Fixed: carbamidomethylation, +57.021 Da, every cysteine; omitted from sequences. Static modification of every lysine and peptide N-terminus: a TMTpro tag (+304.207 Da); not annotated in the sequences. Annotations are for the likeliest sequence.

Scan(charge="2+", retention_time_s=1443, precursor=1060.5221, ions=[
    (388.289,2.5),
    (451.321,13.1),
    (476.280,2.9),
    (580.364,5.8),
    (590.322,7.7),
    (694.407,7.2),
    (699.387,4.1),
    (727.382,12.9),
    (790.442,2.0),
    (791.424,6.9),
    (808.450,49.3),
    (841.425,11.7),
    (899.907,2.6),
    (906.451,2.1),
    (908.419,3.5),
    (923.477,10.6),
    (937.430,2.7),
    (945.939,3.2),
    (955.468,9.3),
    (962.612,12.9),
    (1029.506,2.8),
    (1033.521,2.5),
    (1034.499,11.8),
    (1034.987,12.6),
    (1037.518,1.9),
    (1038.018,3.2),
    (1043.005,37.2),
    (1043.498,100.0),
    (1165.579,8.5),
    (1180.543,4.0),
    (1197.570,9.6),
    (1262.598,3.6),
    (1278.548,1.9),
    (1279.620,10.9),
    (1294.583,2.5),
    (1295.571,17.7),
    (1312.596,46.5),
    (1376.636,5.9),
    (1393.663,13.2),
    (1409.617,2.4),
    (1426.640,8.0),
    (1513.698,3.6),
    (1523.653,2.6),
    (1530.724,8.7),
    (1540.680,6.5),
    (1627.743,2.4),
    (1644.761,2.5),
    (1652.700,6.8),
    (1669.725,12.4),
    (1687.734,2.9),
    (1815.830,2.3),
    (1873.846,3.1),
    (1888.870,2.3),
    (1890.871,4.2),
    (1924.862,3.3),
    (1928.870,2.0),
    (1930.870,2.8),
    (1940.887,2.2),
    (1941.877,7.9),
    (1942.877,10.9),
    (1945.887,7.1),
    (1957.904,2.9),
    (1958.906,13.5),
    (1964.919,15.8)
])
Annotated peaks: 451.321 y1; 580.364 y2; 694.407 y3; 808.450 y4; 923.477 y5; 1165.579 y7; 1279.620 y8; 1393.663 y9; 1530.724 y10; 1644.761 y11; 476.280 b2; 590.322 b3; 727.382 b4; 841.425 b5; 955.468 b6; 1197.570 b8; 1312.596 b9; 1426.640 b10; 1540.680 b11; 1669.725 b12; 790.442 y4-H2O; 791.424 y4-NH3; 906.451 y5-NH3; 1033.521 y6-H2O; 1034.499 y6-NH3; 1262.598 y8-NH3; 1376.636 y9-NH3; 1513.698 y10-NH3; 1627.743 y11-NH3; 1180.543 b8-NH3; 1294.583 b9-H2O; 1295.571 b9-NH3; 1409.617 b10-NH3; 1523.653 b11-NH3; 1652.700 b12-NH3; 699.387 a4
ID: GNNHNNNQDNNEK - firm, 99%
Modified residues: only the fixed ones | Precursor error: +0.4 ppm | Intensity explained: 56% | Bond coverage: 10 of 12 | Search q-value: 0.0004 | Protein match: Uncharacterized protein (PF3D7_0706500, C0H4L6) | Organism: Plasmodium falciparum | Measured neutral mass: 2119.030 Da | Stretches of unproven order: G1-N2, N7-Q8

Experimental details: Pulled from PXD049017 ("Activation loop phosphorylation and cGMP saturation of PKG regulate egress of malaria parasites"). The specimen is from Plasmodium falciparum 3D7. Conditions of this sample: strain: 3D7; material: schizonts; treatment: compound 2 for 2 h then washout for 15 min; extract: phosphopeptides (SMOAC TiO2 and Fe-NTA), high pH reversed-phase fraction; tmt mix: PKG-GFP control, pkg T695A and pkg T695E lines (rapamycin treated), 3 biological x 2 technical replicates; fraction: 4. Digestion enzyme: trypsin. Instrument used: Orbitrap Eclipse. Fragmentation used: CID.